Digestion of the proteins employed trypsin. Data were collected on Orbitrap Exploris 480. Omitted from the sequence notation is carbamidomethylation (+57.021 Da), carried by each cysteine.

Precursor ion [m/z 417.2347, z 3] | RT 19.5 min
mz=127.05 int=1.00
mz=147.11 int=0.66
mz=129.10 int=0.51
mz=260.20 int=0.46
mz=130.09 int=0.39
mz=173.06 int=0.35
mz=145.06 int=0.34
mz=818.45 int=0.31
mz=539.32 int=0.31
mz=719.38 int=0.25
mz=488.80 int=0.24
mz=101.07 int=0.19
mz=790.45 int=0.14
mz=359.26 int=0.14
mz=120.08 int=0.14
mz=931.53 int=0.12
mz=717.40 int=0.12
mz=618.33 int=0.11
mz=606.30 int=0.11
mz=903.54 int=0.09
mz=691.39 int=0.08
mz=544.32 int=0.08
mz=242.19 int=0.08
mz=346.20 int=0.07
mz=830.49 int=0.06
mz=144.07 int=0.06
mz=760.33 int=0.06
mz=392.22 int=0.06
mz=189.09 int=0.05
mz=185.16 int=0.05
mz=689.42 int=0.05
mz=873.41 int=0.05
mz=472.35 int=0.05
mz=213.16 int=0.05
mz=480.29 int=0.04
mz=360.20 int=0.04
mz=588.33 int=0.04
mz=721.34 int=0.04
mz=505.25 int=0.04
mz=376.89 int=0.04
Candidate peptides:
1. GDTSRFNLVLK [0.99]
Elemental formula: C55H92N16O17 | Neutral mass: 1248.682 Da | Residues whose order the peaks leave open: G1-D2, S4-N7
Peak labels: 120.08 -> immonium F, 129.10 -> y1-H2O+, 130.09 -> y1-NH3+, 145.06 -> a2+, 147.11 -> y1+, 173.06 -> b2+, 185.16 -> internal-LV-CO, 189.09 -> internal-TS, 213.16 -> internal-LV, 242.19 -> y2-H2O+, 260.20 -> y2+, 359.26 -> y3+, 472.35 -> y4+, 480.29 -> y8-NH3++, 488.80 -> y8++, 505.25 -> internal-SRFN, 539.32 -> y9++, 588.33 -> y10-NH3++, 760.33 -> b7-H2O+, 873.41 -> b8-H2O+